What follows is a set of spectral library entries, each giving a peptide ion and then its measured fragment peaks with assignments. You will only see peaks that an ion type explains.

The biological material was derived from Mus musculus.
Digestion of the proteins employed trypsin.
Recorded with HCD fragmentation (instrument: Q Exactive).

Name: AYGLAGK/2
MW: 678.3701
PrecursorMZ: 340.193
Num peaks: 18
84.082 19 K-NH3 immonium
86.097 100 L/I immonium
129.102 29 y1-H2O
130.086 5 y1-NH3
136.076 93 Y immonium
143.118 7 int GL-CO
147.113 19 y1
171.113 7 int GL
186.124 8 y2-H2O
204.135 33 y2
207.113 85 a2
235.109 8 b2
242.151 3 int GLA
275.171 27 y3
304.673 3 y6++
388.256 5 y4
445.277 64 y5
608.337 7 y6
Assignment confidence: 0.99